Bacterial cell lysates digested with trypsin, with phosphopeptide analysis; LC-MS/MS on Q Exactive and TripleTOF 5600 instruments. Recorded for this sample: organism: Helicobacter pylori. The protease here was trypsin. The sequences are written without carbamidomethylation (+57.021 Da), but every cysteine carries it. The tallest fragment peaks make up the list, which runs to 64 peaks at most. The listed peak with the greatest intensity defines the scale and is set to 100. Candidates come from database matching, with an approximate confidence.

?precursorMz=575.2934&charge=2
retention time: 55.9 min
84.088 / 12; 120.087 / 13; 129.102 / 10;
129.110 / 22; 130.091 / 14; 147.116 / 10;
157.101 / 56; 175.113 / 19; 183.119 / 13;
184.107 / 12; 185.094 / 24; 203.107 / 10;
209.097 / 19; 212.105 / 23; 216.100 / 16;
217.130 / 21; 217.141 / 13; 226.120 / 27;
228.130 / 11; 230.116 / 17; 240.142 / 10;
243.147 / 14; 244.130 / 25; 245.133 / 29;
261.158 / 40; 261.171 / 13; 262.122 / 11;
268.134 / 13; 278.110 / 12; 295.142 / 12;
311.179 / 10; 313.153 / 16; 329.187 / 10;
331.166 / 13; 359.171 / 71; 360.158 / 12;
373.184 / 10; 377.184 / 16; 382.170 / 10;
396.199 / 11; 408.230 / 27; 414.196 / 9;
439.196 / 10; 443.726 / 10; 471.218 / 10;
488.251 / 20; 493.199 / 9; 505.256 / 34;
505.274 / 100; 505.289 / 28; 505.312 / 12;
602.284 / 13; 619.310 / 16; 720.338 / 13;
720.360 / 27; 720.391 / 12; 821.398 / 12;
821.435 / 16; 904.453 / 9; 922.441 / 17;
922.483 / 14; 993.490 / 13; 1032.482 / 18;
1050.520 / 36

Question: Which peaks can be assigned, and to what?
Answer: 261.158 [y2], 408.230 [y3], 505.274 [y4], 619.310 [y5], 720.360 [y6], 821.398 [y7], 922.441 [y8], 993.490 [y9], 1050.520 [y10], 228.130 [b3], 329.187 [b4], 244.130 [y2-NH3], 488.251 [y4-NH3], 602.284 [y5-NH3], 904.453 [y8-H2O], 129.102 [a2], 359.171 [int NPF], 414.196 [int TTNP]

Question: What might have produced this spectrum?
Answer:
1) VGATTTNPFNK [0.99]

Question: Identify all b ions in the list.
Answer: b3 and b4.

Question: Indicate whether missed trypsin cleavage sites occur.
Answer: None were missed.